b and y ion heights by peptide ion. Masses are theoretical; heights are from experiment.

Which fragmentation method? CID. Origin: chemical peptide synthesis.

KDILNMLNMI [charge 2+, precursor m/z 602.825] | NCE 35
263.142	100	y2+
357.213	3	b3+
358.194	7	b6++
377.185	3	y3+
470.297	5	b4+
471.758	8	b8++
490.269	5	y4+
537.278	26	b9++
584.340	25	b5+
621.310	4	y5+
715.381	2	b6+
735.353	1	y6+
828.465	4	b7+
942.508	5	b8+
961.521	2	y8+
1073.548	3	b9+

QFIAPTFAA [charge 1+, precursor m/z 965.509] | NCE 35
389.218	7	b3+
460.255	13	b4+
506.261	98	y5+
557.308	3	b5+
577.298	42	y6+
658.356	7	b6+
690.382	13	y7+
805.424	73	b7+
837.451	4	y8+
876.461	100	b8+

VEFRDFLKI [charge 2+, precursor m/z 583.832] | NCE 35
229.118	5	b2+
260.197	15	y2+
260.678	2	y4++
324.161	2	b5++
373.281	3	y3+
376.187	1	b3+
454.237	4	b7++
469.777	48	y7++
518.285	23	b8++
520.349	13	y4+
532.288	4	b4+
534.298	4	y8++
635.376	2	y5+
647.315	17	b5+
791.477	1	y6+
794.383	11	b6+
907.467	100	b7+
938.546	6	y7+
1035.562	5	b8+

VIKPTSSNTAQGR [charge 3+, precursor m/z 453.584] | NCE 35
213.160	20	b2+
216.122	1	y4++
232.140	4	y2+
266.646	4	y5++
323.667	4	y6++
341.255	3	b3+
357.213	4	b7++
360.199	27	y3+
367.183	3	y7++
414.235	10	b8++
431.236	33	y4+
438.307	1	b4+
464.759	14	b9++
500.277	17	b10++
509.749	11	y10++
532.284	13	y5+
573.797	100	y11++
626.387	4	b6+
630.339	9	y12++
646.327	4	y6+
713.419	6	b7+
827.462	4	b8+

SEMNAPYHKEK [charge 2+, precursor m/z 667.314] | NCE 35
217.082	8	b2+
276.155	7	y2+
348.122	4	b3+
401.216	2	y6++
404.250	11	y3+
436.735	2	y7++
462.165	5	b4+
493.756	10	y8++
533.202	24	b5+
541.309	12	y4+
559.277	94	y9++
594.261	10	b10++
623.798	4	y10++
704.373	3	y5+
793.319	2	b7+
801.425	100	y6+
872.462	30	y7+
930.377	18	b8+
986.505	21	y8+
1058.472	16	b9+
1117.546	10	y9+
1187.515	9	b10+

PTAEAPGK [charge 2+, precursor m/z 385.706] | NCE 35
147.113	4	y1+
186.616	1	y4++
199.108	28	b2+
204.134	3	y2+
270.145	3	b3+
301.187	17	y3+
337.179	2	y7++
372.224	21	y4+
399.187	8	b4+
470.225	8	b5+
501.267	14	y5+
567.277	2	b6+
572.304	100	y6+
624.299	5	b7+
673.352	49	y7+

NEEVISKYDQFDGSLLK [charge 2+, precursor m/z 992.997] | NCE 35
373.281	20	y3+
454.248	4	y8++
460.313	8	y4+
472.204	36	b4+
482.243	4	b8++
517.334	40	y5+
539.756	4	b9++
585.288	12	b5+
593.293	12	y10++
603.786	8	b10++
632.361	24	y6+
657.340	20	y11++
672.320	12	b6+
677.320	12	b11++
734.833	8	b12++
757.398	20	y13++
763.344	8	b13++
779.430	28	y7+
800.415	16	b7+
806.860	28	b14++
863.402	32	b15++
871.454	60	y15++
907.488	48	y8+
919.944	52	b16++
935.975	16	y16++
963.478	100	b8+
1022.515	40	y9+
1078.505	44	b9+
1185.579	84	y10+
1206.564	16	b10+
1313.674	28	y11+
1353.632	16	b11+
1400.706	64	y12+
1468.659	52	b12+
1513.790	40	y13+
1612.858	16	y14+
1725.797	16	b15+
1741.901	20	y15+
1838.881	8	b16+